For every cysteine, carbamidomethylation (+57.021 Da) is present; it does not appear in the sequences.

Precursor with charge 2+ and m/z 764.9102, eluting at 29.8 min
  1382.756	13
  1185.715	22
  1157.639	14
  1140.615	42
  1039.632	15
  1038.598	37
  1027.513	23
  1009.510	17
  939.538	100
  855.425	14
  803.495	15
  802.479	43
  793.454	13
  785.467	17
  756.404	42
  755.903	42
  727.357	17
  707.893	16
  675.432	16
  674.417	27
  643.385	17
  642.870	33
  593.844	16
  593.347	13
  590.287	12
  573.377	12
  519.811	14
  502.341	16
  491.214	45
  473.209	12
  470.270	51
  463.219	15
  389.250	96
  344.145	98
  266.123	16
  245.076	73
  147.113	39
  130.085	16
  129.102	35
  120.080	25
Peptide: EDVFVHQTAIK[+114.0429]K, 0.99
Theoretical neutral mass: 1527.8045 Da
Share of listed intensity explained: 89%
Bonds covered: 10 of 11
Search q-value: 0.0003
Measured neutral mass: 1527.806 Da
Fragment ions: {"147.113": "y1 +K", "389.250": "y2 +K[+114.0429]", "502.341": "y3 +I", "573.377": "y4 +A", "674.417": "y5 +T", "802.479": "y6 +Q", "939.538": "y7 +H", "470.270": "y7^2", "1038.598": "y8 +V", "519.811": "y8^2", "1185.715": "y9 +F", "593.347": "y9^2", "642.870": "y10^2 +V", "245.076": "b2 +ED", "344.145": "b3 +V", "491.214": "b4 +F", "590.287": "b5 +V", "727.357": "b6 +H", "855.425": "b7 +Q", "1027.513": "b9 +TA", "1382.756": "b11 +IK[+114.0429]", "129.102": "y1-H2O", "130.085": "y1-NH3", "785.467": "y6-NH3", "473.209": "b4-H2O", "1009.510": "b9-H2O", "463.219": "a4", "755.903": "parent-H2O^2", "756.404": "parent-NH3^2", "266.123": "internal HQ", "120.080": "Imm-F", "593.844": "y9^2+i", "803.495": "y6+i"}

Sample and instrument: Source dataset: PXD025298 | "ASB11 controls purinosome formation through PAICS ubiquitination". Sampled organism(s): Homo sapiens. Experimental condition: material: kidney cells; treatment: proteasome inhibitor MG132; dose: 1 mM; time: 16 hours; medium: SILAC DMEM with 10% dialyzed fetal bovine serum; extract: K-ε-GG ubiquitin remnant peptide enrichment; method: SILAC (heavy Arg10/Lys6 vs light), Orbitrap Elite; silac mix: ASB11 overexpression (heavy) vs empty vector (light). The digestion used trypsin. Fragmentation | HCD.